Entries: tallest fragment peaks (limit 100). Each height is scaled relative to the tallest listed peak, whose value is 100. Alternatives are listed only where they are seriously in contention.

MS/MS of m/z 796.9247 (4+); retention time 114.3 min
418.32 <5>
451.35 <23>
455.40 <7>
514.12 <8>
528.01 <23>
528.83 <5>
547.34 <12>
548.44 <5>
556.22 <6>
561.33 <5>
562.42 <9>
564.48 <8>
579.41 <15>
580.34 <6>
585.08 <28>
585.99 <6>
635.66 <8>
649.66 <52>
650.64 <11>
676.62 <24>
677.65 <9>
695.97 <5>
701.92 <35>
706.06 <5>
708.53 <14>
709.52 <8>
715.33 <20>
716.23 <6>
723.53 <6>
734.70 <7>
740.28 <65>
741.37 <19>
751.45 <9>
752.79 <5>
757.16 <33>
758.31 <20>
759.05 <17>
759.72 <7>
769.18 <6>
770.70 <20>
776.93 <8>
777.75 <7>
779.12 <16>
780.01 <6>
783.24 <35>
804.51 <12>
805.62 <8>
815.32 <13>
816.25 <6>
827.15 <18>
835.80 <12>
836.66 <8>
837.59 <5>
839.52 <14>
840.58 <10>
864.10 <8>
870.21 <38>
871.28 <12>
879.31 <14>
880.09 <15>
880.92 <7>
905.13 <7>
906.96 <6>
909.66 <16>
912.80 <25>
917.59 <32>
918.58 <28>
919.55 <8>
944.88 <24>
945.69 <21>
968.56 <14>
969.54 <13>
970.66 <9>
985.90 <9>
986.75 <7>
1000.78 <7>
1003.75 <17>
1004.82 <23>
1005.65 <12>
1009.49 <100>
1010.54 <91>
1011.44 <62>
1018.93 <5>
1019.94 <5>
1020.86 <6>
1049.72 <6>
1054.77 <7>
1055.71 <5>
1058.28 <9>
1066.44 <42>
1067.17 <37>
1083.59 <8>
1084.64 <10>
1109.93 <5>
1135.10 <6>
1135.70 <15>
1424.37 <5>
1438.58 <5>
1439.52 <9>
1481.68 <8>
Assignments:
ion	m/z
b1	418.32
y1	451.35
b6²⁺	528.01
b2	547.34
b2+i	548.44
y2-H2O	561.33
y2-NH3	562.42
y2	579.41
y2+i	580.34
b7²⁺	585.08
b8²⁺	649.66
b3	676.62
b3+i	677.65
y3	708.53
y3+i	709.52
b9²⁺	715.33
y13³⁺	757.16
b10²⁺	779.12
b14³⁺	783.24
b4	804.51
b11²⁺	835.80
y4	839.52
y4+i	840.58
y9²⁺	879.31
b5	917.59
y10²⁺	944.88
y5	968.56
y11²⁺	1009.49
b6	1054.77
b6+i	1055.71
y12²⁺	1066.44
y6	1083.59
ID: (tmtpro)-LEEQLHNEMQLK(tmtpro)DEMEQK(tmtpro) (confidence 99%)
Modifications: a TMTpro tag on the N-terminus, a TMTpro tag on K12 and a TMTpro tag on K18 | Elemental formula: C118[13C]21H229N29[15N]6O44S2 | Mass error: -0.9 ppm | Intensity explained: 40% | Bonds covered: 17 of 17 | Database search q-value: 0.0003 | Protein match: Rho-associated protein kinase 1 (ROCK1, Q13464) | Position in protein: 435-452 | Species: Homo sapiens | Precursor neutral mass: 3183.670 Da

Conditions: The sample was obtained from Homo sapiens. Sample conditions: strain: HEK293T; material: cell lysate, soluble fraction after heating; treatment: thermal gradient 42-62 °C (PISA); fraction: 2. Proteins were proteolysed with trypsin. Fragment spectra were generated by CID and measured on Orbitrap Eclipse. Fragment m/z values are accurate only to about 0.5.